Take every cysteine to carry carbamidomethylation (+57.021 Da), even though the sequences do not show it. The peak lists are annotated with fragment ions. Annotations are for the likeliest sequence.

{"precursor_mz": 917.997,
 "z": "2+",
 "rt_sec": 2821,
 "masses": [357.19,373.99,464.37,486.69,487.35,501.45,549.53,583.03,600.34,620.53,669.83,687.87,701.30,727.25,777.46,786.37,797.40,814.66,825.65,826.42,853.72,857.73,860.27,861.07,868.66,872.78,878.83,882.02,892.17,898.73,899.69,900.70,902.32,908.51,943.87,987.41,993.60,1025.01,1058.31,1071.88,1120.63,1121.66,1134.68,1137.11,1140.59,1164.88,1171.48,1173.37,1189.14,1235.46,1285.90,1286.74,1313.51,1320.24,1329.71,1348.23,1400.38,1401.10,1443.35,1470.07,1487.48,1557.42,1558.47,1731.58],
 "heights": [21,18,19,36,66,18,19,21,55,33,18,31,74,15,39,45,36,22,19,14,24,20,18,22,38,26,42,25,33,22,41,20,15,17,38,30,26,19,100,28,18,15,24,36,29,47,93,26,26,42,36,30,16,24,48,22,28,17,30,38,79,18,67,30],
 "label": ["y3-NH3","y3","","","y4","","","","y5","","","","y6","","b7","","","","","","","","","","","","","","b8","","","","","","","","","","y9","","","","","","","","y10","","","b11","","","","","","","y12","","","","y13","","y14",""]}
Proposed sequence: IYASNDLDELTILNLK - 0.99
Modified residues: none | Chemical formula: C82H135N19O28 | Monoisotopic mass: 1833.9724 Da | Protein match: Nicotinate phosphoribosyltransferase (C8U37_106171, A0A2T5IMK1) | Residues: 289-304 | Taxon: Trichococcus patagoniensis

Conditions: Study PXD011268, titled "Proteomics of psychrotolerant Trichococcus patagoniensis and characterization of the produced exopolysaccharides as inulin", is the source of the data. Species sampled: Trichococcus patagoniensis. Recorded for this sample: strain: DSM 18806T; material: cells; treatment: growth at 30 °C; extract: French press lysate, in-gel tryptic digest; fraction: gel slice b. The protease here was trypsin. Spectra were acquired by CID fragmentation; the instrument was LTQ Orbitrap. Fragment tolerance: 0.5 m/z.